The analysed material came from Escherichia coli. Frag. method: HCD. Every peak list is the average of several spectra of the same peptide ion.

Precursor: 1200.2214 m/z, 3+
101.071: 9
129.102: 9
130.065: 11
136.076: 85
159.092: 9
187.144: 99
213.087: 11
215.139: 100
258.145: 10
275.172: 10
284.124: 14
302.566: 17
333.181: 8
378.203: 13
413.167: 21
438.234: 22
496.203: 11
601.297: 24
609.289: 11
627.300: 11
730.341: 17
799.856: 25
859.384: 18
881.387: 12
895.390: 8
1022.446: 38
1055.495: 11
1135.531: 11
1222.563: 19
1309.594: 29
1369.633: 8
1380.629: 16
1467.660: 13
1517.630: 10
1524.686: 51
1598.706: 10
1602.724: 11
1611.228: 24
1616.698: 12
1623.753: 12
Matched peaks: 275.172 y2, 438.234 y3, 601.297 y4, 730.341 y5, 859.384 y6, 1022.446 y7, 1135.531 y8, 1222.563 y9, 1309.594 y10, 1380.629 y11, 1467.660 y12, 1524.686 y13, 1623.753 y14, 1611.228 y28++, 215.139 b2, 378.203 b3, 129.102 y1-H2O, 258.145 y2-NH3, 1602.724 y28-NH3++, 187.144 a2, 213.087 int(PD), 284.124 int(PDA), 413.167 int(PDAE), 627.300 int(PDAETI), 101.071 immonium Q, 136.076 immonium Y, 159.092 immonium W
Potential peptides:
  TLYPDAETIKNGEWQNDVGSASSIYEEYYQK (confidence 0.99)
PTMs: none
Chemical formula: C160H232N38O57
Order taken from the database: T1-L2, P4-D17, Q30-K31